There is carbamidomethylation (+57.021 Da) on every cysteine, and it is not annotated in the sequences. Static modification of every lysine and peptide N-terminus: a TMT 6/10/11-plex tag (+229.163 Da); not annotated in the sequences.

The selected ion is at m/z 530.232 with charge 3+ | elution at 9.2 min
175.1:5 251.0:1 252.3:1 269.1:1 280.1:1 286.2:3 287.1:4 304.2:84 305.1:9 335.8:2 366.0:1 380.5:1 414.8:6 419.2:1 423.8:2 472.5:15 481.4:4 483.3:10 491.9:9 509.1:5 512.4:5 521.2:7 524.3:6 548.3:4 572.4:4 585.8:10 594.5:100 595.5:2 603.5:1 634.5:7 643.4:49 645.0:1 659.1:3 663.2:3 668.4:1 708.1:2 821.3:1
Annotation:
y1 175.1
y2 304.2
y4 548.3
y5 663.2
b7^2 521.2
b8^2 585.8
b9^2 643.4
b10^2 708.1
y2-18 286.2
y2-17 287.1
b2-17 483.3
b4-98^2 335.8
b6-98^2 414.8
b7-98^2 472.5
b7-18^2 512.4
b9-98^2 594.5
b9-18^2 634.5
b10-98^2 659.1
precursor-18^3 524.3
Top candidate: RNTS[Phospho]ASDEDER
Probability: 75%
Not ruled out: RNTSAS[Phospho]DEDER (15%); RNT[Phospho]SASDEDER (5%)
Taxon: Homo sapiens
Measured neutral mass: 1587.674 Da

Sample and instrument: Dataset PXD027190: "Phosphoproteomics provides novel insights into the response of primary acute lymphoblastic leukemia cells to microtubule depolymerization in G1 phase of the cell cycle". Taxonomy: Homo sapiens. Experimental condition: strain: ALL-5 primary acute lymphoblastic leukemia cells; material: cells (G1 phase, elutriated); health: acute lymphoblastic leukemia; medium: Iscove's Modified Dulbecco's Medium with supplements; extract: phosphopeptide enriched (TiO2 and Fe-NTA). Proteolysis: trypsin. Mass spectrometer used: Orbitrap Fusion Lumos. Fragment masses are of low resolution, good to about 0.5 m/z.